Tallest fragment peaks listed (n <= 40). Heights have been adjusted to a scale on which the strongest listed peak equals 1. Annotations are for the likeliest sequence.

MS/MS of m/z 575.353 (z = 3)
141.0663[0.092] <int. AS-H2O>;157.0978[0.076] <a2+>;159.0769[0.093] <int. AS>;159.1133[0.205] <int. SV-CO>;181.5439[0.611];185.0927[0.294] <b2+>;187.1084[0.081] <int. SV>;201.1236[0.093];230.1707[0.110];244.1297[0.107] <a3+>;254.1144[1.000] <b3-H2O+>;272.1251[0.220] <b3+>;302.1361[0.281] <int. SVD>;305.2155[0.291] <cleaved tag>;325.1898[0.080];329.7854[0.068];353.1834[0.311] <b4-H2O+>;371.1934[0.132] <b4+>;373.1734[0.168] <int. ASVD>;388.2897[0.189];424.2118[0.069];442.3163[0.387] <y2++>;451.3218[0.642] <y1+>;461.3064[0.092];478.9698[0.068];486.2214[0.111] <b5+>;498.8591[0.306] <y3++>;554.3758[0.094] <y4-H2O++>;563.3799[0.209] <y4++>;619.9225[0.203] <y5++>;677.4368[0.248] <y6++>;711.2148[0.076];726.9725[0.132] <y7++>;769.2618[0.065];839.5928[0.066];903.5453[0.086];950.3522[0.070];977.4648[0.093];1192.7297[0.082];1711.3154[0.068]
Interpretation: (+42.01)-AASVDLELK(+304.21)K(+304.21)
Estimated confidence: 0.99
Formula: C65[13C]14H136N14[15N]4O23
Calculated monoisotopic mass: 1723.0377 Da
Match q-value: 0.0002
From protein: Prefoldin subunit 1 (Pfdn1, Q9CWM4)
Protein positions: 2-11
Protein's organism: Mus musculus
Measured neutral mass: 1723.037 Da

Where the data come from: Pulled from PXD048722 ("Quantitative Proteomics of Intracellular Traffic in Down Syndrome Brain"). The sample derives from Mus musculus. Protease: trypsin. Spectra were acquired on Orbitrap Fusion.